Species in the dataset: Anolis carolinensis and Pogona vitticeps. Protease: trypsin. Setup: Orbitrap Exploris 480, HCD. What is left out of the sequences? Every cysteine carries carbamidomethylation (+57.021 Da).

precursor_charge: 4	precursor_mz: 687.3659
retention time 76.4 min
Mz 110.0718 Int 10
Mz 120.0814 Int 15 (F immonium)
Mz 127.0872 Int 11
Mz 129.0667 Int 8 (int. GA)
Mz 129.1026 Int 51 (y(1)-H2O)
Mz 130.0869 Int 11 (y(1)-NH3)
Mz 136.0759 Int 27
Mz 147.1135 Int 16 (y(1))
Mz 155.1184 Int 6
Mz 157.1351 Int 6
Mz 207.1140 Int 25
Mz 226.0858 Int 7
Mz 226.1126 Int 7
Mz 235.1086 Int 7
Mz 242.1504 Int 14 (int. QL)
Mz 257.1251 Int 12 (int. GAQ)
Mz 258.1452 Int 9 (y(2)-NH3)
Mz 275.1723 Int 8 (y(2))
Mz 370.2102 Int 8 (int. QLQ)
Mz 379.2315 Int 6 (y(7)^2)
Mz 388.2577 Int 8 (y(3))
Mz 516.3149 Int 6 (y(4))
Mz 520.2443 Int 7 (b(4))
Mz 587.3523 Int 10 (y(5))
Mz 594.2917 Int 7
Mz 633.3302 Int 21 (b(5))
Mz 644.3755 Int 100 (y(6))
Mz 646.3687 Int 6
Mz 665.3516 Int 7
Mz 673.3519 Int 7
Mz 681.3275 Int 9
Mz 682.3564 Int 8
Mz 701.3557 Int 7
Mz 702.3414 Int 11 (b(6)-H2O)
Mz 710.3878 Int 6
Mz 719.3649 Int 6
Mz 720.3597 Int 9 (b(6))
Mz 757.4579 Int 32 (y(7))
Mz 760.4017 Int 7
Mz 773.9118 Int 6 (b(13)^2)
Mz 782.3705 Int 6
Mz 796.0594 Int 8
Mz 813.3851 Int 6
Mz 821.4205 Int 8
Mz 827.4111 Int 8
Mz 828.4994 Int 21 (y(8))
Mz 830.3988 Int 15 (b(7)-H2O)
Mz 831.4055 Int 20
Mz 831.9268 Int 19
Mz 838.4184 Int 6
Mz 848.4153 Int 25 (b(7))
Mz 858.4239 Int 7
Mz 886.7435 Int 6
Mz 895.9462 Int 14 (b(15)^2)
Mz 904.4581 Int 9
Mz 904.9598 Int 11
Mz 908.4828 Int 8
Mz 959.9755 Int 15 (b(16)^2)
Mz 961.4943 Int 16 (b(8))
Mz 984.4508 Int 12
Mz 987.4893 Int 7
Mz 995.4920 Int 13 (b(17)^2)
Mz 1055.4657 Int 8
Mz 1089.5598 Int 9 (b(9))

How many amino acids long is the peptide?
Peptide length = 24 residues.

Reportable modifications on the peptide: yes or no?
No modifications to list.

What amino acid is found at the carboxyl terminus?
K, lysine.

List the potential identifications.
KDFEISQLQSKIEDEQALGAQLQK (confidence 99%)